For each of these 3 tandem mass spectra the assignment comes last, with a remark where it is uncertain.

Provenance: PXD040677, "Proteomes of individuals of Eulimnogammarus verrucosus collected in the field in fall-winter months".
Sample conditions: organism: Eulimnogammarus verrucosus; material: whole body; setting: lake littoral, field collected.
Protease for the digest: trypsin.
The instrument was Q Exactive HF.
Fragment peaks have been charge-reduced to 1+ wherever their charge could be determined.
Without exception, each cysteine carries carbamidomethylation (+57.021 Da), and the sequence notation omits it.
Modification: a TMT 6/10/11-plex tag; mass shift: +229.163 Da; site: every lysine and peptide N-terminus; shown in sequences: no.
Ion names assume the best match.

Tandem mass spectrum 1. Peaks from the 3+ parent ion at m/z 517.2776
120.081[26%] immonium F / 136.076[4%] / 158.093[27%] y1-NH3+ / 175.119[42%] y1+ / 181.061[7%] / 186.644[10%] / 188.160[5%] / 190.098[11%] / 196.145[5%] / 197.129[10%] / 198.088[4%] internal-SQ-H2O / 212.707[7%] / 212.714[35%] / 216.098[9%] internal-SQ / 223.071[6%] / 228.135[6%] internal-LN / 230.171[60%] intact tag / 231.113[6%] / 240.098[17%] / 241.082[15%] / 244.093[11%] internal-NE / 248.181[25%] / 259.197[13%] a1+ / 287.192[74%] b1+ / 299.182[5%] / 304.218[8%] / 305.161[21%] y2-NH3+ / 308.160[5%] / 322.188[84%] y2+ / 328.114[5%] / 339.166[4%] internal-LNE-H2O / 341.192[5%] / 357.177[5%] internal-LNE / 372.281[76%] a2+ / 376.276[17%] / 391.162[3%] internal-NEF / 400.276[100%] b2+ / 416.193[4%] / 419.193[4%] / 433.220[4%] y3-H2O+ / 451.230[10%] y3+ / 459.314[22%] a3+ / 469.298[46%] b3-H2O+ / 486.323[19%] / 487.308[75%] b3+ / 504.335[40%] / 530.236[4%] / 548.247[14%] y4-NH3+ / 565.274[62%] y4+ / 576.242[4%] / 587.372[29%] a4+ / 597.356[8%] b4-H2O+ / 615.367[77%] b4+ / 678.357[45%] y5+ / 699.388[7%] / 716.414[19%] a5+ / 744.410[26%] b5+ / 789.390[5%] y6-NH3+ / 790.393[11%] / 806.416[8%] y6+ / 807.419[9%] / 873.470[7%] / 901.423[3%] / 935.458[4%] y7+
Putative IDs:
1. GISQEQLNEFR - 50%
2. GLSQEQLNEFR - 50%
Mass alone cannot separate the I and L versions.

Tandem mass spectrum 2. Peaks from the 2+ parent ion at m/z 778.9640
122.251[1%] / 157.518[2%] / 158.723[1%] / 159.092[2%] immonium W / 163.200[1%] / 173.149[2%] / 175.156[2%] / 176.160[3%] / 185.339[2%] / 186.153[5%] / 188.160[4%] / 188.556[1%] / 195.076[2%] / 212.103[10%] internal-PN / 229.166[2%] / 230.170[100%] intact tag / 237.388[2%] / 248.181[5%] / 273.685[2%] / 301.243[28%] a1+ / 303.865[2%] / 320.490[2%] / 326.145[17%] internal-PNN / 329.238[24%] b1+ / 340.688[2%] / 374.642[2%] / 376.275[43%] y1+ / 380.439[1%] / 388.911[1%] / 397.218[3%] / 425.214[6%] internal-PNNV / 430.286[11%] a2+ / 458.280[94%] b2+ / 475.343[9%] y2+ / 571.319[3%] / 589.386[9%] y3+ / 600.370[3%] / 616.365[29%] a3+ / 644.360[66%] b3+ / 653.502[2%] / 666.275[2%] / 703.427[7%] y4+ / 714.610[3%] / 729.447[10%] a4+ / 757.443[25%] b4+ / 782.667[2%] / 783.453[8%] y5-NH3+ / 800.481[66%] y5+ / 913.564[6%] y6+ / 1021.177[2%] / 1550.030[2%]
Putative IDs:
1. VEWIPNNVK - 99%
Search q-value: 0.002

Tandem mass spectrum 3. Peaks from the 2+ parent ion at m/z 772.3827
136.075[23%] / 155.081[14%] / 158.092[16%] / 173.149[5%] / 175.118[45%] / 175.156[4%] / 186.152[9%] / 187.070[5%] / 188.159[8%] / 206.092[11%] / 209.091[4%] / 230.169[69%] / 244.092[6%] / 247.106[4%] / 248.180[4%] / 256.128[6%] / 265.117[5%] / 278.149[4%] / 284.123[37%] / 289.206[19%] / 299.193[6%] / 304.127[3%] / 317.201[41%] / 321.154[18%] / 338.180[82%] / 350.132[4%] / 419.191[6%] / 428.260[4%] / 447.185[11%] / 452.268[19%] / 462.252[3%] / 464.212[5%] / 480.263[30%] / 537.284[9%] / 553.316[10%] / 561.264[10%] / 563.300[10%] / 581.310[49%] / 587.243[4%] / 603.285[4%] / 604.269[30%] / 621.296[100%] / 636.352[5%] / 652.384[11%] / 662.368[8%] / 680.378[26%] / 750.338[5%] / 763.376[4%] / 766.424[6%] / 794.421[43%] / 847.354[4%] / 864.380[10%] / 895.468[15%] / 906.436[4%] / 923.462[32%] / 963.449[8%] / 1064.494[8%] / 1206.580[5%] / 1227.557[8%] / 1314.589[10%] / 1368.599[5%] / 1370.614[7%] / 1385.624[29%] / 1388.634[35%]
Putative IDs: unidentified